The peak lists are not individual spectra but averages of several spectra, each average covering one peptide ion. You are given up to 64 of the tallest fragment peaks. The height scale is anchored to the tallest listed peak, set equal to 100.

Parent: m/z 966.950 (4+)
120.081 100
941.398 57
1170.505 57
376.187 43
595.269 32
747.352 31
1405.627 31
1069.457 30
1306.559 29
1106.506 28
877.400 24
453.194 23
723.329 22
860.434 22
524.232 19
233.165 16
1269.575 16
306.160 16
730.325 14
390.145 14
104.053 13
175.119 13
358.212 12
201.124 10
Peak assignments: {"immonium M": 104.053, "immonium F": 120.081, "y1": 175.119, "int(VT)": 201.124, "y2": 306.160, "int(PFL)": 358.212, "int(FID)": 376.187, "b4": 390.145, "y3": 453.194, "y4": 524.232, "y5": 595.269, "y6": 723.329, "b7-NH3": 730.325, "b7": 747.352, "b8": 860.434, "y8-CH4SO": 877.400, "y8": 941.398, "y9": 1069.457, "y10-CH4SO": 1106.506, "y10": 1170.505, "y11": 1269.575, "b12": 1306.559, "b13": 1405.627}
Shortlist:
1) SGMNPFLLDSEDVFIDLLTDSGTGAVTQSMQAAM(ox)MR (55%)
2) SGMNPFLLDSEDVFIDLLTDSGTGAVTQSMQAAMM(ox)R (30%)
Protein: Tryptophanase (tnaA, P0A853)
Location: 34-69
Organism: Escherichia coli

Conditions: The biological source of the sample is Escherichia coli. Method used for fragmentation: HCD.